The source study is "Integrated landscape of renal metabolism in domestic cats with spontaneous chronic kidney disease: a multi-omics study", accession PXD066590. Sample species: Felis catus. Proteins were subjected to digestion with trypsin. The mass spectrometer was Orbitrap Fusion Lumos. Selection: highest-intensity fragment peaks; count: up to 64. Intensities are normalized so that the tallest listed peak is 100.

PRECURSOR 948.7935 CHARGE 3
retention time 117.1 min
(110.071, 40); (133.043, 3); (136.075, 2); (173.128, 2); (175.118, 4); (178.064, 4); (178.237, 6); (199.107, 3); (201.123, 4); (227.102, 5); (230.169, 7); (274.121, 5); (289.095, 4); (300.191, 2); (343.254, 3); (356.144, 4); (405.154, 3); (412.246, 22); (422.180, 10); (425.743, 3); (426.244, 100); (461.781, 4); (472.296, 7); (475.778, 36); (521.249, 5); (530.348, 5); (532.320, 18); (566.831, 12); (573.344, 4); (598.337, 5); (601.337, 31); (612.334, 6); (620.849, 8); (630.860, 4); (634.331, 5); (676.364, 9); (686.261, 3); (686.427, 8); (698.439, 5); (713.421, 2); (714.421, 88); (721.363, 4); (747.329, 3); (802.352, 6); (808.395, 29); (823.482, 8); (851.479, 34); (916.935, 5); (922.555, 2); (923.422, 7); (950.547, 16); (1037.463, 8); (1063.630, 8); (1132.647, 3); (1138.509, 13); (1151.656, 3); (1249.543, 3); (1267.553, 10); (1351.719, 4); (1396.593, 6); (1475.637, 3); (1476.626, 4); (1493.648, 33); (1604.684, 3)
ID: (+229.16)-LEELHVLC(+57.02)QPEETNDSSLVC(+57.02)SR
Assignment confidence: almost certain
Mods: a TMT 6/10/11-plex tag on the N-terminus, carbamidomethylation on C8 and carbamidomethylation on C20 | Monoisotopic mass: 2843.3632 Da | Precursor mass error: -1.6 ppm | Cleavages seen: 20 of 21 | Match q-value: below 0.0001 | Species: Felis catus | Precursor neutral mass: 2843.359 Da | Residues the ladder does not order: C20-S21
Annotation: 110.071 [immonium H]; 133.043 [immonium C(cam)]; 173.128 [int(SL-CO)]; 175.118 [y1+]; 199.107 [int(PE-CO)]; 201.123 [int(SL)]; 227.102 [int(PE)]; 230.169 [intact tag]; 274.121 [int(LC(+57.02))]; 289.095 [int(C(+57.02)Q)]; 300.191 [int(SLV)]; 343.254 [b1+]; 356.144 [int(PEE)]; 405.154 [y3-NH3+]; 422.180 [y3+]; 426.244 [b5++]; 472.296 [b2+]; 475.778 [b6++]; 521.249 [y4+]; 532.320 [b7++]; 573.344 [a3+]; 601.337 [b3+]; 612.334 [b8++]; 634.331 [y5+]; 676.364 [b9++]; 686.261 [int(PEETND)]; 686.427 [a4+]; 714.421 [b4+]; 721.363 [y6+]; 747.329 [y13++]; 802.352 [y14-H2O++]; 808.395 [y7+]; 823.482 [a5+]; 851.479 [b5+]; 922.555 [a6+]; 923.422 [y8+]; 950.547 [b6+]; 1037.463 [y9+]; 1063.630 [b7+]; 1138.509 [y10+]; 1249.543 [y11-H2O+]; 1267.553 [y11+]; 1351.719 [b9+]; 1396.593 [y12+]; 1475.637 [y13-H2O+]; 1476.626 [y13-NH3+]; 1493.648 [y13+]; 1604.684 [y14-NH3+]